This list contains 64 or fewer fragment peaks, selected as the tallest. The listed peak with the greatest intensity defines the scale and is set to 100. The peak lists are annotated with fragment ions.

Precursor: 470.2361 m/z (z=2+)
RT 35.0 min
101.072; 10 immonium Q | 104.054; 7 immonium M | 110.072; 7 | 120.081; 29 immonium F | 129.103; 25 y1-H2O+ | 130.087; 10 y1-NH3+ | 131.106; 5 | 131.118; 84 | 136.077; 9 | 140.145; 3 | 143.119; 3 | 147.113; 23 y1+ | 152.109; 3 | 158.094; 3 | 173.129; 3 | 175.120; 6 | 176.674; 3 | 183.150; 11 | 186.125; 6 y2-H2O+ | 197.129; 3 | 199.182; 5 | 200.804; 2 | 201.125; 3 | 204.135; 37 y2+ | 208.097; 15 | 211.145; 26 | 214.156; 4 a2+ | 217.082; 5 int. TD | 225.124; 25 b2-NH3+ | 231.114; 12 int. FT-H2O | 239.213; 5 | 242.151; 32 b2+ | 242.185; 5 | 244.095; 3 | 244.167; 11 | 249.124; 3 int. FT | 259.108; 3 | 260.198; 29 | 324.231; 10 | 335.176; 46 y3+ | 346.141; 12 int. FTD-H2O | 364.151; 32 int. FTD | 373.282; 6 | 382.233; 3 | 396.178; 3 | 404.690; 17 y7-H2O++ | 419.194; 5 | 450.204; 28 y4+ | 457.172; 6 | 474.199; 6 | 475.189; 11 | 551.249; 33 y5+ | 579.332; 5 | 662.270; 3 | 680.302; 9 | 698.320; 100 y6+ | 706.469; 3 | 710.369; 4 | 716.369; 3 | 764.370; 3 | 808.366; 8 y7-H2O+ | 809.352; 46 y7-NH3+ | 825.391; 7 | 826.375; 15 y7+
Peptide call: LQFTDMGK (confidence 99%)
Molecular formula: C41H66N10O13S; Calculated mass: 938.4532 Da; Explained intensity: 62%; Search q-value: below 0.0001; Organism: Saccharomyces cerevisiae; Measured neutral mass: 938.458 Da; Order not fixed by the main ion series: none

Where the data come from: Taxon: Saccharomyces cerevisiae. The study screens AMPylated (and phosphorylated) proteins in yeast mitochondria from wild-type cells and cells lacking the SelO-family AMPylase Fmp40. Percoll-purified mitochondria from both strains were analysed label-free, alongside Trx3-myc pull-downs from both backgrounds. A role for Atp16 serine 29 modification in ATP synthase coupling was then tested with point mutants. Sample conditions: material: mitochondria; genotype: wild type; method: Orbitrap Exploris 480, DDA positive mode. Proteolysis: trypsin. How were the ions fragmented? By HCD.